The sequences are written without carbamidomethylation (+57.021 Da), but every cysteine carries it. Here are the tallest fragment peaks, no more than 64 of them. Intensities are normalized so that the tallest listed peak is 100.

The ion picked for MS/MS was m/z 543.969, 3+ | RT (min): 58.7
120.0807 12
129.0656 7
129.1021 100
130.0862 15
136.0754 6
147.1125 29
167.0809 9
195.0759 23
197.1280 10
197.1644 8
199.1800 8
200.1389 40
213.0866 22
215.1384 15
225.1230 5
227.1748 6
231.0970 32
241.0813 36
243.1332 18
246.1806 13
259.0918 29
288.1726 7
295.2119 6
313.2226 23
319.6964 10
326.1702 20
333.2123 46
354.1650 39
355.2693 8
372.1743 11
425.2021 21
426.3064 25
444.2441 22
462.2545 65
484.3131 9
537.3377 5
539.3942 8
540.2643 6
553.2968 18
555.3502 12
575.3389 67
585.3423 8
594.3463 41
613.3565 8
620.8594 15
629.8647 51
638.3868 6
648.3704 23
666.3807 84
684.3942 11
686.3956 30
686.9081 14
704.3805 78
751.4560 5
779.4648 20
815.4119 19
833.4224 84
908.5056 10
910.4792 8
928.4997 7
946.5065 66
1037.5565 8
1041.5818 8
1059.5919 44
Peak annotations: 147.1125: y1 +K | 246.1806: y2 +V | 333.2123: y3 +S | 462.2545: y4 +E | 575.3389: y5 +I | 288.1726: y5++ | 704.3805: y6 +E | 833.4224: y7 +E | 946.5065: y8 +L | 1059.5919: y9 +I | 594.3463: y10++ +K | 129.1021: y1-H2O | 130.0862: y1-NH3 | 444.2441: y4-H2O | 815.4119: y7-H2O | 928.4997: y8-H2O | 1041.5818: y9-H2O | 585.3423: y10-H2O++ | 199.1800: IL-CO internal | 215.1384: LE-CO internal | 225.1230: LE-H2O internal | 227.1748: IL internal | 231.0970: EE-CO internal | 241.0813: EE-H2O internal | 243.1332: LE internal | 259.0918: EE internal | 354.1650: LEE-H2O internal | 355.2693: KIL internal | 372.1743: LEE internal | 484.3131: KILE internal
Call: (+43.01)-RENKILEEIESVK
Confidence in the match: 0.90
Modifications: carbamylation on the N-terminus
Calculated monoisotopic mass: 1628.8733 Da
Share of listed intensity explained: 62%
Cleavages seen: 10 of 12
Residues the ladder does not order: R1-N3

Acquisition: In terms of species, the sample is from Homo sapiens. How were the ions fragmented? By HCD.